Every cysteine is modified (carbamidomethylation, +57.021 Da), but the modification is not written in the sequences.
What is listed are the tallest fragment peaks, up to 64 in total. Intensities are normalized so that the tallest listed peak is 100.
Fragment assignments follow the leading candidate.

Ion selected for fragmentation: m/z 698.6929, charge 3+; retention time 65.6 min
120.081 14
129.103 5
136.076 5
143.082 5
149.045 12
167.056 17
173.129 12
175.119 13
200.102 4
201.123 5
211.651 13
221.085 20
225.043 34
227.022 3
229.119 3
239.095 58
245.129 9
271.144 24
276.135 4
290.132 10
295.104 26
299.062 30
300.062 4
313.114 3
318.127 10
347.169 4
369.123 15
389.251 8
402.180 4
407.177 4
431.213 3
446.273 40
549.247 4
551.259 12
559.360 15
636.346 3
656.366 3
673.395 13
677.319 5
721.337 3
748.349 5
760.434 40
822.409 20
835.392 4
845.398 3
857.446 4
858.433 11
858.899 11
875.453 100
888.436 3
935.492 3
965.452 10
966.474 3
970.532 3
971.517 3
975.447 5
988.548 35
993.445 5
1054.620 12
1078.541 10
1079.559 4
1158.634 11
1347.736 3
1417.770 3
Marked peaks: 175.119 -> y1 +R, 389.251 -> y3 +TL, 446.273 -> y4 +G, 559.360 -> y5 +L, 673.395 -> y6 +N, 760.434 -> y7 +S, 875.453 -> y8 +D, 988.548 -> y9 +I, 1158.634 -> y11 +GL, 1417.770 -> y14 +AST, 143.082 -> b2 +AA, 271.144 -> b3 +Q, 402.180 -> b4 +M, 549.247 -> b5 +F, 677.319 -> b6 +Q, 748.349 -> b7 +A, 835.392 -> b8 +S, 993.445 -> b10 +TG, 656.366 -> y6-NH3, 857.446 -> y8-H2O, 858.433 -> y8-NH3, 970.532 -> y9-H2O, 971.517 -> y9-NH3, 975.447 -> b10-H2O, 965.452 -> a10, 200.102 -> int. AQ, 201.123 -> int. ID-CO, 229.119 -> int. ID, 276.135 -> int. FQ, 347.169 -> int. FQA, 407.177 -> int. QMF, 120.081 -> imm. F
Candidates, best first:
* AAQMFQASTGLIDSNLGTLR: 0.99
Theoretical neutral mass: 2093.0575 Da; Share of listed intensity explained: 52%; From protein: Kinesin (BruAb1_1029, Q57DA5); Organism: Brucella abortus; Precursor neutral mass: 2093.057 Da; Order taken from the database: T18-L19

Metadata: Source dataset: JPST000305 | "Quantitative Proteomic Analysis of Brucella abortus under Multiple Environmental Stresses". In terms of species, the sample is from Brucella abortus. Sample details: strain: 104-M; material: cells. For digestion, trypsin was used. Acquisition was done on Q Exactive.